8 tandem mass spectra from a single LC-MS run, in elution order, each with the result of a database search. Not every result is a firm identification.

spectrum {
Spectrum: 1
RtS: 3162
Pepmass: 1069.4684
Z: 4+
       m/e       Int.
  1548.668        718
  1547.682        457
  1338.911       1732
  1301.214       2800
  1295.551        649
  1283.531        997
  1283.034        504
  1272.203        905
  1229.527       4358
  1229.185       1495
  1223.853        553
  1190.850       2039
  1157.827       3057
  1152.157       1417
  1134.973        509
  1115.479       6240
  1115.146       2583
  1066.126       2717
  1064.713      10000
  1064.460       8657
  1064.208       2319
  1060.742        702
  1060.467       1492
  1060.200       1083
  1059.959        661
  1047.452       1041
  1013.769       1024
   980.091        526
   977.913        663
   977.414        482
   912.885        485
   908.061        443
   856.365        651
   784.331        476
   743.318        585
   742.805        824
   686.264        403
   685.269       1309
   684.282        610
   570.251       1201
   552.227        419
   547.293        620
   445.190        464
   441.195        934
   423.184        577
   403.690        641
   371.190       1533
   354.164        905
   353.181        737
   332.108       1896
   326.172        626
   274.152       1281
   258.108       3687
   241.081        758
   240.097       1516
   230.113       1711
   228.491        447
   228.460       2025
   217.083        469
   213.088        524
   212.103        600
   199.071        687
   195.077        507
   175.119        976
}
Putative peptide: QEISEDVQFGTTSERPAENAEENPESEEGFESGDRSER as its M+3 isotope
Estimated confidence: likely, 80%
Lower-ranked matches: QEISEDVQFGTTSERPAEN(deam)AEENPESEEGFESGDRSER as its M+2 isotope - unlikely, 5%
Either deamidation, or the instrument picked a heavier isotope.
Source protein: Zinc finger protein 436 (ZNF436, Q9C0F3); Position in protein: 67-104; Measured neutral mass: 4273.844 Da (M+3 peak)
Identified fragments, taking the likeliest candidate: 1064.713: parent-NH3++++ M+1, 1064.460: parent-NH3++++, 1115.479: b(10)-H2O+, 1229.527: y(33)+++ M+1, 258.108: b(2)+, 1157.827: y(31)+++, 1301.214: y(35)+++, 1066.126: y(29)+++, 1115.146: y(30)+++, 1064.208: parent-H2O++++, 1190.850: y(32)+++, 332.108: int(SED), 1338.911: y(36)+++, 230.113: a(2)+, 371.190: b(3)+, 240.097: b(2)-H2O+, 1229.185: y(33)+++, 685.269: b(6)-NH3+, 274.152: y(4)++, 570.251: y(10)++, 1283.531: y(23)++ M+1, 175.119: y(1)+, 441.195: b(4)-NH3+, 354.164: b(3)-NH3+, 1272.203: y(34)+++, 742.805: y(13)++, 241.081: b(2)-NH3+, 353.181: b(3)-H2O+, 199.071: int(SE-H2O), 977.913: y(17)++ M+1, 403.690: y(7)++, 547.293: y(4)+, 684.282: b(6)-H2O+, 212.103: int(NP), 1283.034: y(23)++, 912.885: y(16)++, 977.414: y(17)++, 784.331: b(7)-NH3+, 217.083: int(SE), 445.190: int(ISED)

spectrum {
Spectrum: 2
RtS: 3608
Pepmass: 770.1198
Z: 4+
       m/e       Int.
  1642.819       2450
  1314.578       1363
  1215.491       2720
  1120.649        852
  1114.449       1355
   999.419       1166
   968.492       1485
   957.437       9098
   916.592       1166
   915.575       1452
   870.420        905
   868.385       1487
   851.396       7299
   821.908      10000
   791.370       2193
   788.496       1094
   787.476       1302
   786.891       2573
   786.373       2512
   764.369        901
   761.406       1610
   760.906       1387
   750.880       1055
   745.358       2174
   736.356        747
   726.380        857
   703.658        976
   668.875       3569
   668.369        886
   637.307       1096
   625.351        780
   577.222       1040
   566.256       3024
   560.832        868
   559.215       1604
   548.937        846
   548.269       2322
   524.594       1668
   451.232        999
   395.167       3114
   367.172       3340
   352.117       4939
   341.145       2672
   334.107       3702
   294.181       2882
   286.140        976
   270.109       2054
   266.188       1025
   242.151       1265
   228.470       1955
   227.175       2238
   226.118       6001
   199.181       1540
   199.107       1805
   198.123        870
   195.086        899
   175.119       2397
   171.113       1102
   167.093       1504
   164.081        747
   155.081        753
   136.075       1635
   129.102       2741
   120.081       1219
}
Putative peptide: TPAQLAGHMQTHLGGAAPPVPGDAPQPQPTC(diox)
Estimated confidence: possible, 40%
Lower-ranked matches: something else - possible, 60%
Measured neutral mass: 3076.450 Da
Identified fragments: 821.908: b(17)++, 352.117: y(3)+, 334.107: y(3)-H2O+, 367.172: int(QTH), 566.256: int(PGDAPQ), 294.181: int(PPV), 341.145: int(PGDA), 1642.819: b(17)+, 548.269: b(17)+++, 270.109: int(PGD), 199.107: b(2)+, 524.594: b(16)+++, 559.215: y(5)-H2O+, 968.492: b(20)++, 242.151: a(3)+, 171.113: a(2)+, 637.307: b(12)++, 750.880: b(15)++, 577.222: y(5)+

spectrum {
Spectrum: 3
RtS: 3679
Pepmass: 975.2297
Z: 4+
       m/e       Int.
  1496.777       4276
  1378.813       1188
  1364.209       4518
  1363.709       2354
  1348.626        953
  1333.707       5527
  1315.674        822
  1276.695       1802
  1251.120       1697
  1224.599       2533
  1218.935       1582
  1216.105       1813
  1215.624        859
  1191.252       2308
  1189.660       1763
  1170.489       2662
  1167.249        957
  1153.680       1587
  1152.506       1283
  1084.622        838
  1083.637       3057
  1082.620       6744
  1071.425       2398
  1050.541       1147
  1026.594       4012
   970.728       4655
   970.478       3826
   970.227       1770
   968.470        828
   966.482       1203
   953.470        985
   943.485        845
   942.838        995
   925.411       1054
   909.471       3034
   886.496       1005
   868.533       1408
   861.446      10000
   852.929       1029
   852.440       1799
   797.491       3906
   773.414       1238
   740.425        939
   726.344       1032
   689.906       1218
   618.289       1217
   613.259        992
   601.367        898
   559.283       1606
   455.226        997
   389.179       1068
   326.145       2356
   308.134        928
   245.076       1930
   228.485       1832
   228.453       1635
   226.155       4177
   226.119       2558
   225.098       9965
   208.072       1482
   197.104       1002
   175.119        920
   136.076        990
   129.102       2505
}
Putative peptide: SHTASELDDDVPKANCLSTESTDTPKAPVITLPSEAR as its M+2 isotope
Estimated confidence: confident, 98%
Chemical formula: C163H267N45O63S; Matched intensity: 45%; Cleavages seen: 17 of 36; Source protein: Zinc finger protein 64 (ZFP64, Q9NTW7); Position in protein: 252-288; Measured neutral mass: 3896.890 Da (M+2 peak)
Identified fragments: 225.098: b(2)+, 1082.620: y(10)+, 970.728: parent-NH3++++ M+1, 1364.209: y(26)++ M+1, 970.478: parent-NH3++++, 909.471: y(26)+++, 1170.489: b(11)+, 1224.599: y(35)+++, 1071.425: b(10)+, 326.145: b(3)+, 1363.709: y(26)++, 970.227: parent-H2O++++, 1251.120: y(24)++, 559.283: y(5)+, 773.414: y(7)+, 689.906: y(13)++, 1378.813: y(13)+, 1050.541: y(20)++, 726.344: b(7)+, 886.496: y(8)+, 197.104: a(2)+, 613.259: b(6)+, 1167.249: y(33)+++, 740.425: y(14)++, 308.134: b(3)-H2O+, 175.119: y(1)+, 1215.624: y(23)++

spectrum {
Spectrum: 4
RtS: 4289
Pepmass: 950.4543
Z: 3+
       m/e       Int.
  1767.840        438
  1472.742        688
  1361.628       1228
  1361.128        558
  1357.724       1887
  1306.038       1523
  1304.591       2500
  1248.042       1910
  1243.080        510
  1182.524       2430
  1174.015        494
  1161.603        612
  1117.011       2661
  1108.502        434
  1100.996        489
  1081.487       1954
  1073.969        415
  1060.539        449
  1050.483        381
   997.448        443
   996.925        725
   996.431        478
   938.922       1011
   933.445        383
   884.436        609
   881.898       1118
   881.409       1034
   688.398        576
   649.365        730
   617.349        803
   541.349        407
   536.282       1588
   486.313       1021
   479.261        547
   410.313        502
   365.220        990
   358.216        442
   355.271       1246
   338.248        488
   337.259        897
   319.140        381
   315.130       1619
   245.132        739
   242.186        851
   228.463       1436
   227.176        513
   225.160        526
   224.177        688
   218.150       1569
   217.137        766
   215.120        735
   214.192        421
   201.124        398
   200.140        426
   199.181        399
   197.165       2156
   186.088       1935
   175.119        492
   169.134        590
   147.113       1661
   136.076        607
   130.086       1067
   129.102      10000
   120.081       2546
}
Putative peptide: KLLMM(ox)AGID(-h2o)DCYTSARGCTATLGNFAK
Estimated confidence: unlikely, 5%
Lower-ranked matches: KLLMM(ox)AGIDD(-h2o)CYTSARGCTATLGNFAK - unlikely, 5%; KLLMM(ox)AGIDDCYT(-h2o)SARGCTATLGNFAK - unlikely, 5%; KLLMM(ox)AGIDDCYTS(-h2o)ARGCTATLGNFAK - unlikely, 5%; something else - likely, 80%
Same sequence; the site is what is uncertain.
Measured neutral mass: 2848.341 Da
Identified fragments, taking the likeliest candidate: 129.102: y(1)-H2O+, 120.081: F immonium, 1304.591: y(25)++, 1182.524: y(23)++, 1248.042: y(24)++, 147.113: y(1)+, 536.282: y(5)+, 218.150: y(2)+, 355.271: b(3)+, 1361.628: y(26)++ M+1, 130.086: y(1)-NH3+, 486.313: b(4)+, 365.220: y(3)+, 337.259: b(3)-H2O+, 242.186: b(2)+, 217.137: int(LM-CO), 245.132: int(LM), 649.365: y(6)+, 224.177: b(2)-H2O+, 136.076: Y immonium, 169.134: b(3)-H2O++, 1361.128: y(26)++, 479.261: y(4)+, 225.160: b(2)-NH3+, 227.176: int(LL), 1243.080: b(24)++, 1174.015: y(23)-NH3++, 1100.996: b(21)++, 338.248: b(3)-NH3+, 358.216: int(LLM), 1767.840: b(16)+, 200.140: y(2)-H2O+, 214.192: a(2)+, 199.181: int(LL-CO), 201.124: y(2)-NH3+, 319.140: int(GNF), 1050.483: b(20)++

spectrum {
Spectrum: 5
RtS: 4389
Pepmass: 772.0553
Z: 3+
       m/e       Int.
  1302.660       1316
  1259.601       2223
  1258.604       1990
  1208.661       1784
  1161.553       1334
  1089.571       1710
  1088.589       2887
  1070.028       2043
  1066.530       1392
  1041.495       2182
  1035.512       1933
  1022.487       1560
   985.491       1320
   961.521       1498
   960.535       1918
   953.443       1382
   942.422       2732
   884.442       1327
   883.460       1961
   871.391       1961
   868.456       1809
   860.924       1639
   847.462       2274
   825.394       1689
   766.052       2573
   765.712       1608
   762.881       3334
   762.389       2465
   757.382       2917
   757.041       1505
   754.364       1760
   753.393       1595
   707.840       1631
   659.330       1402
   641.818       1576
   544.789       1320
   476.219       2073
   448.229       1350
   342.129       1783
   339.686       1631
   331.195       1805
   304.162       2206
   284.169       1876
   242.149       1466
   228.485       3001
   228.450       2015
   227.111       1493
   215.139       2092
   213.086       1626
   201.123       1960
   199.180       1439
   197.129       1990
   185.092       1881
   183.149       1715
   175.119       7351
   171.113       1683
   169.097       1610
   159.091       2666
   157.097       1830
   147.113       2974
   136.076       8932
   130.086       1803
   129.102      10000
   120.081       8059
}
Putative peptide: SRTTFTAEQLEELERAFER as its M+1 isotope
Estimated confidence: probable, 85%
Lower-ranked matches: something else - unlikely, 15%
Chemical formula: C99H157N29O35; Matched intensity: 23%; Cleavages seen: 6 of 18; Source protein: Paired box protein Pax-3 (PAX3, P23760); Position in protein: 222-240; Measured neutral mass: 2313.144 Da (M+1 peak)
Identified fragments: 120.081: F immonium, 175.119: y(1)+, 766.052: parent-NH3+++, 304.162: y(2)+, 1070.028: b(18)++, 1035.512: y(17)++, 860.924: y(14)++, 339.686: y(5)++, 765.712: parent-H2O+++, 1022.487: b(9)+, 227.111: b(2)-NH3+, 1161.553: y(9)-NH3+

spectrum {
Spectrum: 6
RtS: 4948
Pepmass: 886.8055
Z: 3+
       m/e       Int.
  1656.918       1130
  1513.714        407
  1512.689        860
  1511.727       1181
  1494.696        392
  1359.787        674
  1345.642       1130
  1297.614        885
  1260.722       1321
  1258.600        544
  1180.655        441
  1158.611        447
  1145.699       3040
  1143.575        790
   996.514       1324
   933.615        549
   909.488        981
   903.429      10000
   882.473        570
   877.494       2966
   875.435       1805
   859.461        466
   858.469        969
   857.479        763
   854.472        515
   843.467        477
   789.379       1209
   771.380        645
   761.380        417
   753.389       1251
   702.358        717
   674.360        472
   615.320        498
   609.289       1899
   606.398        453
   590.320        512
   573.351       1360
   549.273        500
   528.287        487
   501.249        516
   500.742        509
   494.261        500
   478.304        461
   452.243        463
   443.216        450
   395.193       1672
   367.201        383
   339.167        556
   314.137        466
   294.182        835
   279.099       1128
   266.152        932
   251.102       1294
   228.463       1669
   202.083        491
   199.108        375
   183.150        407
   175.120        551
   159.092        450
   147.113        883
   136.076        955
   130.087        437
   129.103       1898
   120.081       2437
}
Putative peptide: RVNSASSSNPPAEVDPDTILKALFK as its M+2 isotope
Estimated confidence: confident, 99%
Chemical formula: C116H190N32O39; Matched intensity: 68%; Cleavages seen: 15 of 24; Source protein: Polymerase delta-interacting protein 3 (POLDIP3, Q9BY77); Position in protein: 380-404; Measured neutral mass: 2657.395 Da (M+2 peak)
Identified fragments: 903.429: b(9)+, 1145.699: y(10)+, 877.494: y(16)++, 120.081: b(2)-NH3++, 609.289: int(PPAEVD), 129.103: y(1)-H2O+, 875.435: a(9)+, 395.193: b(8)++, 573.351: y(10)++, 1260.722: y(11)+, 789.379: b(8)+, 1511.727: b(15)+, 1656.918: y(15)+, 266.152: int(PPA), 1297.614: b(13)+, 147.113: y(1)+, 294.182: y(2)+, 702.358: b(7)+, 1359.787: y(12)+, 771.380: b(8)-H2O+, 933.615: y(8)+, 501.249: b(10)++ M+1, 500.742: b(10)++, 494.261: int(PPAEV), 549.273: b(11)++, 615.320: b(6)+, 202.083: int(NS), 528.287: b(5)+, 674.360: a(7)+, 314.137: int(PDT), 478.304: y(4)+, 606.398: y(5)+, 443.216: b(9)-H2O++, 130.087: y(1)-NH3+, 1494.696: b(15)-NH3+

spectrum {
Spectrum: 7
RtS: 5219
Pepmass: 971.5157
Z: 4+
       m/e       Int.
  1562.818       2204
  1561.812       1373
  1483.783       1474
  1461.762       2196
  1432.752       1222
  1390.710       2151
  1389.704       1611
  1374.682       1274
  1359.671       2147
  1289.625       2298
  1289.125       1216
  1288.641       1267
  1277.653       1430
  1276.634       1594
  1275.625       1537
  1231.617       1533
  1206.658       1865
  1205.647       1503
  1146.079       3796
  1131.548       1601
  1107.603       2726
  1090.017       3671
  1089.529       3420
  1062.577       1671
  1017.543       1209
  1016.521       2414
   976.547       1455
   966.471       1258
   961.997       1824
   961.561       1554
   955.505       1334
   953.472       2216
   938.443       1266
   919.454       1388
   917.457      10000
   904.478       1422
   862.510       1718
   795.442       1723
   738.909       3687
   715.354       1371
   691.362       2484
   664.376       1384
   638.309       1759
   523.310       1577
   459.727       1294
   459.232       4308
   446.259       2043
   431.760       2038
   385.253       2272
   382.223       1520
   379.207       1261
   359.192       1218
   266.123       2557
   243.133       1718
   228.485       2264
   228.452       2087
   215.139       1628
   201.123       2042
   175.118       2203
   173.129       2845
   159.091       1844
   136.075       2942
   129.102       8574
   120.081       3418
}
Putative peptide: SIKPTHVVVTLEDGIIGCIHASHILDDVPEGTSPTTK as its M+3 isotope
Estimated confidence: probable, 90%
Chemical formula: C170H279N45O56S; Matched intensity: 45%; Cleavages seen: 14 of 36; Source protein: Protein RRP5 homolog (PDCD11, Q14690); Position in protein: 1045-1081; Measured neutral mass: 3882.034 Da (M+3 peak)
Identified fragments: 917.457: y(9)+, 129.102: y(1)-H2O+, 459.232: y(9)++, 1146.079: y(22)++, 738.909: b(14)++, 1089.529: y(21)++, 173.129: a(2)+, 691.362: y(7)+, 1016.521: y(10)+, 1359.671: y(13)+, 446.259: y(4)+, 201.123: b(2)+, 431.760: b(8)++, 795.442: b(15)++, 862.510: b(8)+, 1131.548: y(11)+, 523.310: b(10)-NH3++, 382.223: b(7)++, 664.376: b(6)+, 955.505: b(27)+++, 1288.641: y(25)++, 1432.752: b(27)++

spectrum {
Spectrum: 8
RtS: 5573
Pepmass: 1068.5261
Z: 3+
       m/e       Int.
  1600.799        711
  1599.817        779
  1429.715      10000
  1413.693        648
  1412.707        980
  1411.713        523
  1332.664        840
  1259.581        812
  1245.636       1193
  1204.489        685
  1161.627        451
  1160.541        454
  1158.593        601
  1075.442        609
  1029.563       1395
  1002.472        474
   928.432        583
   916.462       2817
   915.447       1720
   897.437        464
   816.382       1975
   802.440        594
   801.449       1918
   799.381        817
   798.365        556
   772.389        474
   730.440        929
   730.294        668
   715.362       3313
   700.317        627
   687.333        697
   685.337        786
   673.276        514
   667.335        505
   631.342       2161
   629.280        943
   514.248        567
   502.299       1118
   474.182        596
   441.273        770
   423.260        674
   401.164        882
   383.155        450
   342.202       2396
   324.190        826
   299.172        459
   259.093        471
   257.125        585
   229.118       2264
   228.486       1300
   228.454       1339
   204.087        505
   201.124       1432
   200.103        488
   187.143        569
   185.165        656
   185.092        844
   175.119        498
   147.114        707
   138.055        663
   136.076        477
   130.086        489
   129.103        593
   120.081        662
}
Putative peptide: EVLVEDM(ox)VSQEEAQGLPSSELDAVENQLK as its M+1 isotope
Estimated confidence: probable, 85%
Lower-ranked matches: something else - unlikely, 15%
Chemical formula: C134H220N34O54S; Matched intensity: 68%; Cleavages seen: 15 of 28; Source protein: Zinc finger protein 24 (ZNF24, P17028); Position in protein: 149-177; Measured neutral mass: 3202.556 Da (M+1 peak)
Identified fragments: 1429.715: y(13)+, 715.362: y(13)++, 916.462: y(8)+, 342.202: b(3)+, 229.118: b(2)+, 631.342: y(5)+, 801.449: y(7)+, 201.124: a(2)+, 1029.563: y(9)+, 1245.636: y(11)+, 502.299: y(4)+, 1412.707: y(13)-NH3+, 629.280: int(PSSELD), 401.164: int(PSSE), 185.092: int(PS), 1332.664: y(12)+, 324.190: b(3)-H2O+, 1259.581: y(23)++, 685.337: b(6)+, 1599.817: y(15)+, 441.273: b(4)+, 147.114: y(1)+, 423.260: b(4)-H2O+, 1158.593: y(10)+, 474.182: int(SQEE), 129.103: y(1)-H2O+, 257.125: int(AQG), 514.248: int(PSSEL), 1411.713: y(13)-H2O+, 667.335: b(6)-H2O+, 130.086: y(1)-NH3+, 200.103: int(AQ), 259.093: int(EE), 299.172: int(QGL)

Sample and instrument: The sample comes from Homo sapiens. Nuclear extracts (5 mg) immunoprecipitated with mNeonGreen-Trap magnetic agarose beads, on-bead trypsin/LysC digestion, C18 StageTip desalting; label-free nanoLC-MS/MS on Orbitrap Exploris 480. The proteins had been digested by trypsin. Fragmentation was carried out by HCD, with Orbitrap Exploris 480 as the instrument.